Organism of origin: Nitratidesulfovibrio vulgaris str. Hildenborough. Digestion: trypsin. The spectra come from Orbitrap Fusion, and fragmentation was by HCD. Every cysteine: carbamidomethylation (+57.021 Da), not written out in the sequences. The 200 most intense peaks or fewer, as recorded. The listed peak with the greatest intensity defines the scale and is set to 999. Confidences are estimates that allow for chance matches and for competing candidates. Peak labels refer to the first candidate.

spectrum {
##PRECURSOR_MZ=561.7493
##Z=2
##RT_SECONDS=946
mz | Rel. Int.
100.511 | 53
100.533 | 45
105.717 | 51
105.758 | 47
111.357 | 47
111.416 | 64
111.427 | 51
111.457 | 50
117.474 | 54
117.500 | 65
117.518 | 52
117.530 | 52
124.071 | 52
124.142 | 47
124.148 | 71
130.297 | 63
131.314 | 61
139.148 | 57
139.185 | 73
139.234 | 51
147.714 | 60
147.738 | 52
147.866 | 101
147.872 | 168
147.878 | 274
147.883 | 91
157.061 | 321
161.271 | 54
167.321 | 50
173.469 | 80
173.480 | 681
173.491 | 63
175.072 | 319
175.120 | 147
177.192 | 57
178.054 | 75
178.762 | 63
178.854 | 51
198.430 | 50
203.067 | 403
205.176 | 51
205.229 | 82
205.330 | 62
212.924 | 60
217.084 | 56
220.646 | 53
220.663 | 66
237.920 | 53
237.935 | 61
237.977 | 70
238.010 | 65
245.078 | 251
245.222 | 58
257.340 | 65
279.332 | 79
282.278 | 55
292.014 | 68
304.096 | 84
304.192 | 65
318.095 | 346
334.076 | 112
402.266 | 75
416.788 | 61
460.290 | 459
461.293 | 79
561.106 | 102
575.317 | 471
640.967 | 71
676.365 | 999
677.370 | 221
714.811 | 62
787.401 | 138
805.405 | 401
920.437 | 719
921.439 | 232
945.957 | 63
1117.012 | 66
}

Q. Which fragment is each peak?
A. 175.12 is y1; 460.29 is y4; 575.32 is y5; 676.37 is y6; 805.41 is y7; 920.44 is y8; 203.07 is b2; 318.10 is b3; 787.40 is y7-18; 175.07 is a2; 217.08 is int TD; 245.08 is int DE; 461.29 is y4 M+1; 677.37 is y6 M+1; 921.44 is y8 M+1

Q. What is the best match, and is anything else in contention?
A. SDDETDTALR, probability 0.99

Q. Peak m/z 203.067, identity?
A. What appears at m/z 203.067 is b2, namely the first 2 residues (SD), charge 1+.

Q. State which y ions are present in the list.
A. y1, y4, y5, y6, y7 and y8.

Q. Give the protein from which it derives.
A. Alanine--tRNA ligase (alaS, P61700), residues 268 to 277.